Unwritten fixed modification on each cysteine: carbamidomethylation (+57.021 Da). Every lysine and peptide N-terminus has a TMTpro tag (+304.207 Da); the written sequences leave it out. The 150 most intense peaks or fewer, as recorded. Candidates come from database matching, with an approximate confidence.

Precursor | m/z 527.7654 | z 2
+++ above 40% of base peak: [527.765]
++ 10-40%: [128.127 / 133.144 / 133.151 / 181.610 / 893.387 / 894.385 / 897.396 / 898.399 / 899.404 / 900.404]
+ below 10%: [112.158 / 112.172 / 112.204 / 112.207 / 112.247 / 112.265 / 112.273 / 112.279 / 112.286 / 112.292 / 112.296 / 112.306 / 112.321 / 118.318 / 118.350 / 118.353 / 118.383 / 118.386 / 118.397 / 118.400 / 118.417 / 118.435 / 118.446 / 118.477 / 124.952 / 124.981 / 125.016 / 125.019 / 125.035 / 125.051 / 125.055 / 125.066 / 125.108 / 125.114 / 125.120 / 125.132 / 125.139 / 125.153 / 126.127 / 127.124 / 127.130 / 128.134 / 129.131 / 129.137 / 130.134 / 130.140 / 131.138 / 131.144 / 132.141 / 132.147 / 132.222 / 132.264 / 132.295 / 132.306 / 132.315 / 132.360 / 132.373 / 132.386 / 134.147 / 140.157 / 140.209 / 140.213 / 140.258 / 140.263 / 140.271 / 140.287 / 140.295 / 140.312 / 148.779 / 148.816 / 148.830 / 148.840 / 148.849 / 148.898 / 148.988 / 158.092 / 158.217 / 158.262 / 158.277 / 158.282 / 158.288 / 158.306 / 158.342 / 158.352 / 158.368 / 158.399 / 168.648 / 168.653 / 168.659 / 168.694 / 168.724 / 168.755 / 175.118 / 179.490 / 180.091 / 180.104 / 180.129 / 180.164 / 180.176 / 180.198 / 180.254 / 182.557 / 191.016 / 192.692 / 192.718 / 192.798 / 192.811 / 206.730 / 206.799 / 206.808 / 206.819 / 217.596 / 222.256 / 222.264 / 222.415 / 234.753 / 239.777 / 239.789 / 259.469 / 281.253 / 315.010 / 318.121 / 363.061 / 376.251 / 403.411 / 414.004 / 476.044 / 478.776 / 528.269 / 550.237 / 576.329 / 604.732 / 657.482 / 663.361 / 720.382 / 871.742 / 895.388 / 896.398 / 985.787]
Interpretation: AEASGCR
Estimated confidence: probable, 90%
Elemental formula: C35[13C]7H72N12[15N]2O15S
Precursor mass error: -3.4 ppm
Bonds covered: 6 of 6
Source protein: tRNA (guanine(27)-N(2))-dimethyltransferase (TRMT1L, Q7Z2T5)
Protein positions: 725-731
Protein's organism: Homo sapiens
Observed mass: 1053.516 Da
What each peak is:
126.13,reporter ion
127.12,reporter ion
127.13,reporter ion
128.13,reporter ion
128.13,reporter ion
129.13,reporter ion
129.14,reporter ion
130.13,reporter ion
130.14,reporter ion
131.14,reporter ion
131.14,reporter ion
132.14,reporter ion
132.15,reporter ion
133.14,reporter ion
133.15,reporter ion
134.15,reporter ion
158.09,y1-NH3
175.12,y1
318.12,y2-NH3
376.25,b1
527.77,parent++
528.27,parent++ isotope
550.24,y5
576.33,b3
663.36,b4
720.38,b5

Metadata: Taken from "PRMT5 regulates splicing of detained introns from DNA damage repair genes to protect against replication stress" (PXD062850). The sample material stems from Homo sapiens. The sample: material: Merkel cell carcinoma cells. For digestion, trypsin was used. Acquisition details: instrument Orbitrap Eclipse, fragmentation HCD.